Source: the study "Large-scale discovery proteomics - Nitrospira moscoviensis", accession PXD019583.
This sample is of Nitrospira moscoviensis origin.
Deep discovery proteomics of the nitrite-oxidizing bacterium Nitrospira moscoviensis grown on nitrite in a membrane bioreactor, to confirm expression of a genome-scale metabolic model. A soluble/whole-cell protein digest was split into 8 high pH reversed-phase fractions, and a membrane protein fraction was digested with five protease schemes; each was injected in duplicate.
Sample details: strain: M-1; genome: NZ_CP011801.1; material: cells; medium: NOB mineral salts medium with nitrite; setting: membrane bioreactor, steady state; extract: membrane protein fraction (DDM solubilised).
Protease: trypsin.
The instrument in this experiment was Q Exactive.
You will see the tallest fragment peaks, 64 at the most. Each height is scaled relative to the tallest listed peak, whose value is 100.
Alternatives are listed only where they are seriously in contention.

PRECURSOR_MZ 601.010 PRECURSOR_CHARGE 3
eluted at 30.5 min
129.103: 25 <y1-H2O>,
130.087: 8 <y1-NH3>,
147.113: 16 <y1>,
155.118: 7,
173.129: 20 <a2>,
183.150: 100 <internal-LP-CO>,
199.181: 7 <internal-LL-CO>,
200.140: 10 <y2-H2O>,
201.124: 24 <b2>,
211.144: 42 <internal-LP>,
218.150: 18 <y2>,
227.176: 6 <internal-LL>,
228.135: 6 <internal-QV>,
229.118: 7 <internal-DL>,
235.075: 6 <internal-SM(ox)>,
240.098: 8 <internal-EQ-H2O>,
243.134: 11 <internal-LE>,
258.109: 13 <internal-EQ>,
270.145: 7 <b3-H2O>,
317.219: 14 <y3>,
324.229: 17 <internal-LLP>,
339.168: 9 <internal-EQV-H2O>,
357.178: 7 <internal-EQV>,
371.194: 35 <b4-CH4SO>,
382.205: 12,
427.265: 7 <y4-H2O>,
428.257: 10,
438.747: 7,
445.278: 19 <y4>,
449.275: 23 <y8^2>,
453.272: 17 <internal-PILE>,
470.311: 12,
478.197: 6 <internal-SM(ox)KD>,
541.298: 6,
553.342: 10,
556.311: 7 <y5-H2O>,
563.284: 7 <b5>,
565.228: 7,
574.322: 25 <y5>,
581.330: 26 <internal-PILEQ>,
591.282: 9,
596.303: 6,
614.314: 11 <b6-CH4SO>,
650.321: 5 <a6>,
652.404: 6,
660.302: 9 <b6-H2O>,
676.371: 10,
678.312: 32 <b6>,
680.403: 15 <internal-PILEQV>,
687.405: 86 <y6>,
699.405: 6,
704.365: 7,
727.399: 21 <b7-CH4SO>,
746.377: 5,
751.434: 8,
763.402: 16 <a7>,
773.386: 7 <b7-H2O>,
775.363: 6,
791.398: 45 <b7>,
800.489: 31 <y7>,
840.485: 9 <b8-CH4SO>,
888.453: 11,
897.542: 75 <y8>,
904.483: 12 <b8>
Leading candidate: ISSM(ox)KDLLPILEQVAK (very high)
Cleavages seen: 12 of 15 | From protein: Chaperonin GroEL (groEL, A0A0K2G9S5) | Species: Nitrospira moscoviensis | Neutral mass: 1800.008 Da